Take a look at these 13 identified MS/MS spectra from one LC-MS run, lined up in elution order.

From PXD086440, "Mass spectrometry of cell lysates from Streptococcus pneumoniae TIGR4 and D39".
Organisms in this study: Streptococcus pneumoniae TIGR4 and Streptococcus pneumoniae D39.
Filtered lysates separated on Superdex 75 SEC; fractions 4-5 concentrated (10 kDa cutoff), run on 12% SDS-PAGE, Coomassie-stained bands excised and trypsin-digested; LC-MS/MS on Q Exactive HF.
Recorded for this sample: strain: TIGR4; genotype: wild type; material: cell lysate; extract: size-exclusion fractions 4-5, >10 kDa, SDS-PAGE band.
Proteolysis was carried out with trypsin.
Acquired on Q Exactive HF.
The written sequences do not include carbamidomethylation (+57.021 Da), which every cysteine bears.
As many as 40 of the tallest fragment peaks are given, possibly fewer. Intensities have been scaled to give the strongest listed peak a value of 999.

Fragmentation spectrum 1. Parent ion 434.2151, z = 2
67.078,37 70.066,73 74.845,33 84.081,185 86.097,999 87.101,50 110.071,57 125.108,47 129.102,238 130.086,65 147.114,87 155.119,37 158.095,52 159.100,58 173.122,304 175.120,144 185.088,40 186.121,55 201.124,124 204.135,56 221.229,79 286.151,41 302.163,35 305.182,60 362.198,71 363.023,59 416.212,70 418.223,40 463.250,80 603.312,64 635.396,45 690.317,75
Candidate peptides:
1. LSGM(ox)TGTGK: 0.90
2. ISGM(ox)TGTGK: 0.10
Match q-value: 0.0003; Protein match: Protein translocase subunit SecA (secA, Q04J70); Observed mass: 866.416 Da
Peaks accounted for (first sequence):
* 147.114 = y1
* 204.135 = y2
* 305.182 = y3
* 362.198 = y4
* 463.250 = y5
* 201.124 = b2
* 129.102 = y1-H2O
* 130.086 = y1-NH3
* 603.312 = y7-CH4SO
* 84.081 = imm(K-NH3)
* 86.097 = imm(L/I)
* 87.101 = imm(L/I) 13C

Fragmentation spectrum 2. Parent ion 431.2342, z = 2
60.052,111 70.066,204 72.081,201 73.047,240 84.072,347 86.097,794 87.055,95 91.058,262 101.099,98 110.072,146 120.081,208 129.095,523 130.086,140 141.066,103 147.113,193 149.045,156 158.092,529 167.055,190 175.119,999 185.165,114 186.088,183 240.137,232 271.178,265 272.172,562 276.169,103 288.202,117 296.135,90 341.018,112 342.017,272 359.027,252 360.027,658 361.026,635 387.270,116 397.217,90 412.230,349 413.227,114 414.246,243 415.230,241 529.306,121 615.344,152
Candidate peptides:
1. NAFKEPR: 0.98
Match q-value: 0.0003; Protein match: DNA topoisomerase 1 (topA, A0A0H2ZPV8); Observed mass: 860.454 Da
Peaks accounted for:
* 175.119 = y1
* 272.172 = y2
* 529.306 = y4
* 186.088 = b2
* 87.055 = a1
* 158.092 = a2
* 70.066 = imm(P)
* 120.081 = imm(F)

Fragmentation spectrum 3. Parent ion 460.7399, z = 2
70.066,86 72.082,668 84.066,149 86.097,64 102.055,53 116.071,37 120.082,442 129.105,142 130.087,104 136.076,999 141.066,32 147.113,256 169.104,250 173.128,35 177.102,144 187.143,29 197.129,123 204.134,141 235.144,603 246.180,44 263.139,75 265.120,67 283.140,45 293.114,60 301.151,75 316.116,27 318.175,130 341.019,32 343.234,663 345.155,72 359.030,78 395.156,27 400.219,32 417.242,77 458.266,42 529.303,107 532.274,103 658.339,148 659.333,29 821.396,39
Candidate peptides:
1. VYEADPVK: 0.99
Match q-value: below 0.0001; Protein match: Aminopeptidase PepS (pepS, A0A0H2ZQA9); Observed mass: 919.465 Da
Peaks accounted for:
* 147.113 = y1
* 246.180 = y2
* 343.234 = y3
* 458.266 = y4
* 529.303 = y5
* 658.339 = y6
* 821.396 = y7
* 263.139 = b2
* 130.087 = y1-NH3
* 235.144 = a2
* 197.129 = internal-PV
* 265.120 = internal-YE-CO
* 293.114 = internal-YE
* 316.116 = internal-EAD
* 70.066 = imm(P)
* 72.082 = imm(V)
* 102.055 = imm(E)
* 136.076 = imm(Y)

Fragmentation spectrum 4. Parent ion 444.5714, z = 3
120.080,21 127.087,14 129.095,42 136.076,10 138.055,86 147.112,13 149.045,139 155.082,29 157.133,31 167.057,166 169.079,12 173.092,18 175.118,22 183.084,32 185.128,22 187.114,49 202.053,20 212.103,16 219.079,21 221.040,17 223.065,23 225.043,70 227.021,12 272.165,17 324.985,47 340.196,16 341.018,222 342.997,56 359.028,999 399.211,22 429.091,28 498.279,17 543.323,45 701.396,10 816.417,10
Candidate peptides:
1. AM(ox)IALDGTPNKGK: 0.90
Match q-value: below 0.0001; Protein match: Enolase (eno, Q04KG2); Observed mass: 1330.692 Da
Peaks accounted for:
* 147.112 = y1
* 543.323 = y5
* 272.165 = y5++
* 701.396 = y7
* 816.417 = y8
* 219.079 = b2
* 155.082 = b2-CH4SO

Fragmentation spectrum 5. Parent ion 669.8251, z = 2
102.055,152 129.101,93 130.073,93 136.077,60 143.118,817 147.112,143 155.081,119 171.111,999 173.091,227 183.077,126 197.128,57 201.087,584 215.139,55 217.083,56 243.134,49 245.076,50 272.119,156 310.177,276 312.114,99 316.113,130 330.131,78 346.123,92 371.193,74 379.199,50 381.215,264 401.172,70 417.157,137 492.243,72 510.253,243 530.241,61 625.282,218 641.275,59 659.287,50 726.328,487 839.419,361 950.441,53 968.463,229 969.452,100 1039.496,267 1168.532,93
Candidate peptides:
1. VAEAELTDEAYK: 0.99
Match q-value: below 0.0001; Protein match: Foldase protein PrsA (prsA, Q04KU8); Observed mass: 1337.636 Da
Peaks accounted for:
* 147.112 = y1
* 310.177 = y2
* 381.215 = y3
* 510.253 = y4
* 625.282 = y5
* 726.328 = y6
* 839.419 = y7
* 968.463 = y8
* 1039.496 = y9
* 1168.532 = y10
* 171.111 = b2
* 371.193 = b4
* 129.101 = y1-H2O
* 492.243 = y4-H2O
* 950.441 = y8-H2O
* 143.118 = a2
* 173.091 = internal-AE-CO
* 183.077 = internal-AE-H2O
* 197.128 = internal-LT-H2O
* 201.087 = internal-AE
* 215.139 = internal-LT
* 217.083 = internal-TD
* 243.134 = internal-EL
* 245.076 = internal-DE
* 316.113 = internal-DEA
* 330.131 = internal-EAE
* 346.123 = internal-TDE
* 102.055 = imm(E)
* 136.077 = imm(Y)

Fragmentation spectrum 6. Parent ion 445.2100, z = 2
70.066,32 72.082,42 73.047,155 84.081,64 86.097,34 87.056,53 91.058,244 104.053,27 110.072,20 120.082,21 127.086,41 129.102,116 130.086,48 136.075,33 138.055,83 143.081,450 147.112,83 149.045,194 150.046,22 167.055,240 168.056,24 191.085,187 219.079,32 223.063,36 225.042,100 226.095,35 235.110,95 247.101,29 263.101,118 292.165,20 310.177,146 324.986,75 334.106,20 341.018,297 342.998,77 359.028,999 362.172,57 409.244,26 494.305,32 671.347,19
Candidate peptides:
1. SMDFVYK: 0.99
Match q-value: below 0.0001; Protein match: L-lactate oxidase (lctO, A0A0H2ZRA5); Observed mass: 888.405 Da
Peaks accounted for:
* 147.112 = y1
* 310.177 = y2
* 409.244 = y3
* 219.079 = b2
* 334.106 = b3
* 129.102 = y1-H2O
* 130.086 = y1-NH3
* 292.165 = y2-H2O
* 191.085 = a2
* 72.082 = imm(V)
* 84.081 = imm(K-NH3)
* 104.053 = imm(M)
* 120.082 = imm(F)
* 136.075 = imm(Y)

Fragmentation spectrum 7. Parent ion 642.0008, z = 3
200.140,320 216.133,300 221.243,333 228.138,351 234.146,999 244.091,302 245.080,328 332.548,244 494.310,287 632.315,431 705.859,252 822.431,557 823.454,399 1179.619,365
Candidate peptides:
1. M(ox)KENLINDKEQAFLSK: 0.90
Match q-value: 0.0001; Protein match: DNA polymerase I (polA, P59199); Observed mass: 1922.981 Da
Peaks accounted for:
* 234.146 = y2
* 822.431 = y7
* 1179.619 = y10
* 632.315 = b5
* 216.133 = y2-H2O
* 244.091 = internal-EN

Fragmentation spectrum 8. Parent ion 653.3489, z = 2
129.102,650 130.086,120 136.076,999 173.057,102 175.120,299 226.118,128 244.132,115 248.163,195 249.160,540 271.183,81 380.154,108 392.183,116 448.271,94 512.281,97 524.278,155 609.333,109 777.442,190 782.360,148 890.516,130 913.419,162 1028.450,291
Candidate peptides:
1. GDDKIDLTSLTK: 0.90
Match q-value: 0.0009; Protein match: Cell wall-associated serine protease PrtA (prtA, A0A0H2ZRA8); Observed mass: 1304.683 Da
Peaks accounted for:
* 248.163 = y2
* 448.271 = y4
* 777.442 = y7
* 890.516 = y8
* 173.057 = b2
* 129.102 = y1-H2O
* 130.086 = y1-NH3

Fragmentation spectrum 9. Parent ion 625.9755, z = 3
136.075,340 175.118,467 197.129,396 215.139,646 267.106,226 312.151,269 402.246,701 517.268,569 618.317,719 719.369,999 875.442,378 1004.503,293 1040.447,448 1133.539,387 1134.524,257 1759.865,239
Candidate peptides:
1. ELSYLHEEGVTTDNLR: 0.99
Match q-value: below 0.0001; Protein match: Adenylosuccinate synthetase (purA, Q04N48); Observed mass: 1874.905 Da
Peaks accounted for:
* 175.118 = y1
* 402.246 = y3
* 517.268 = y4
* 618.317 = y5
* 719.369 = y6
* 875.442 = y8
* 1004.503 = y9
* 1133.539 = y10
* 312.151 = b3-H2O
* 215.139 = a2
* 267.106 = internal-HE
* 136.075 = imm(Y)

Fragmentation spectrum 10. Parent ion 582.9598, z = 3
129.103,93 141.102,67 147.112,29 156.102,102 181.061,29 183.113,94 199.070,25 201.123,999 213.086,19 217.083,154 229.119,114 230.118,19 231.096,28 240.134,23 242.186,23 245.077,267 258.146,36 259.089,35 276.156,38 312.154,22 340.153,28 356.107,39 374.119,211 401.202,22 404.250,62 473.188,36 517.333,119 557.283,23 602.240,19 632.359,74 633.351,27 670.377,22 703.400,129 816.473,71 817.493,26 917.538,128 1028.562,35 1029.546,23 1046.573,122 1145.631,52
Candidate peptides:
1. DIDEEVETLADLKEK: 0.99
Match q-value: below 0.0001; Protein match: Trigger factor (tig, Q04M73); Observed mass: 1745.858 Da
Peaks accounted for:
* 147.112 = y1
* 276.156 = y2
* 404.250 = y3
* 517.333 = y4
* 632.359 = y5
* 703.400 = y6
* 816.473 = y7
* 917.538 = y8
* 1046.573 = y9
* 1145.631 = y10
* 229.119 = b2
* 473.188 = b4
* 602.240 = b5
* 129.103 = y1-H2O
* 258.146 = y2-H2O
* 1028.562 = y9-H2O
* 1029.546 = y9-NH3
* 201.123 = a2
* 213.086 = internal-ET-H2O
* 217.083 = internal-DE-CO
* 231.096 = internal-ET
* 242.186 = internal-LK
* 245.077 = internal-DE
* 356.107 = internal-DEE-H2O
* 374.119 = internal-DEE
* 401.202 = internal-TLAD

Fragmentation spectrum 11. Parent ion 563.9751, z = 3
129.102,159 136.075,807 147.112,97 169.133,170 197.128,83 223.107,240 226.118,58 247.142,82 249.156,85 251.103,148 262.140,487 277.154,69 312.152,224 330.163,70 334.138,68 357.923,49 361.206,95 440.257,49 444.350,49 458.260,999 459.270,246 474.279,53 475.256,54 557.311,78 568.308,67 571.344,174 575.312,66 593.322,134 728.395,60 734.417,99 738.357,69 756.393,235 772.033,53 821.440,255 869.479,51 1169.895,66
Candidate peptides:
1. KLYSTYLSYLPVDK: 0.99
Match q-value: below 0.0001; Protein match: Capsular polysaccharide biosynthesis protein Cps4K (cps4K, A0A0H2UNG2); Observed mass: 1688.903 Da
Peaks accounted for:
* 147.112 = y1
* 262.140 = y2
* 361.206 = y3
* 458.260 = y4
* 571.344 = y5
* 734.417 = y6
* 821.440 = y7
* 593.322 = b5
* 756.393 = b6
* 869.479 = b7
* 129.102 = y1-H2O
* 440.257 = y4-H2O
* 474.279 = b4-H2O
* 475.256 = b4-NH3
* 575.312 = b5-H2O
* 728.395 = a6
* 169.133 = internal-PV-CO
* 197.128 = internal-PV
* 223.107 = internal-YS-CO
* 251.103 = internal-YS
* 277.154 = internal-LY
* 136.075 = imm(Y)

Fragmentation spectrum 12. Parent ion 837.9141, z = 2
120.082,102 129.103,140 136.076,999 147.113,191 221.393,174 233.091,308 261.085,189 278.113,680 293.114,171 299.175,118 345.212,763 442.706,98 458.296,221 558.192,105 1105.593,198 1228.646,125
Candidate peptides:
1. YNYEAVQMAFLPTK: 0.90
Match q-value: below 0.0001; Protein match: Formate acetyltransferase (pflB, A0A0H2ZQE4); Observed mass: 1673.814 Da
Peaks accounted for:
* 147.113 = y1
* 345.212 = y3
* 458.296 = y4
* 278.113 = b2
* 129.103 = y1-H2O
* 261.085 = b2-NH3
* 293.114 = internal-YE
* 120.082 = imm(F)
* 136.076 = imm(Y)

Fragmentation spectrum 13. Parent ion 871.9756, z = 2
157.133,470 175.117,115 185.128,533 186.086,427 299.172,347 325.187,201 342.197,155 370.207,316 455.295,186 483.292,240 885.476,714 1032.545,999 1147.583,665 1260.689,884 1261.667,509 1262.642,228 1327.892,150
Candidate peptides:
1. AIANIIDFPNALSVER: 0.90
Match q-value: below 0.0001; Protein match: Trk system potassium uptake protein TrkA (SPD_0430, A0A0H2ZLN5); Observed mass: 1741.937 Da
Peaks accounted for:
* 175.117 = y1
* 885.476 = y8
* 1032.545 = y9
* 1147.583 = y10
* 185.128 = b2
* 370.207 = b4
* 483.292 = b5
* 157.133 = a2
* 455.295 = a5
* 186.086 = internal-AN
* 299.172 = internal-IAN